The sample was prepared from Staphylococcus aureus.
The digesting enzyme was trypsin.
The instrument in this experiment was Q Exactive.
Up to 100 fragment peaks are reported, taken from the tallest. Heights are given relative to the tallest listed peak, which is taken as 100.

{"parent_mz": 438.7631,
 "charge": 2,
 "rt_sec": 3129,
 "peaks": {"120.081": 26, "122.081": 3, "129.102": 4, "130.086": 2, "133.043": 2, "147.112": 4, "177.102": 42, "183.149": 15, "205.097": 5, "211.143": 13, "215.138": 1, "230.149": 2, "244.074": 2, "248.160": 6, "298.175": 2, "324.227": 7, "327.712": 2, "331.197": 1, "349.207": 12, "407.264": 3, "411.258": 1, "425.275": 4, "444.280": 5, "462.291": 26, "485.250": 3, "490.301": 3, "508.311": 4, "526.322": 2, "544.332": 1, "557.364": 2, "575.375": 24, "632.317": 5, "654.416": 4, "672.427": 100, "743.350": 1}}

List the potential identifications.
{"GFPLLTTK": "99%"}

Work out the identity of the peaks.
120.081: immonium F
129.102: y1-H2O
130.086: y1-NH3
147.112: y1
177.102: a2
183.149: int(PL-CO)
205.097: b2
211.143: int(PL)
215.138: int(LT)
230.149: y2-H2O
248.160: y2
324.227: int(PLL)
327.712: y6-H2O^2
331.197: y3-H2O
349.207: y3
425.275: int(PLLT)
444.280: y4-H2O
462.291: y4
526.322: int(PLLTT)
557.364: y5-H2O
575.375: y5
654.416: y6-H2O
672.427: y6

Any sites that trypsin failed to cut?
None were missed.

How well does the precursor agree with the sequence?
Calculated m/z: 438.7631; error: 0.0 ppm.

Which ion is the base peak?
At m/z 672.427 the ion is y6, which denotes the last 6 residues (PLLTTK), charge 1+.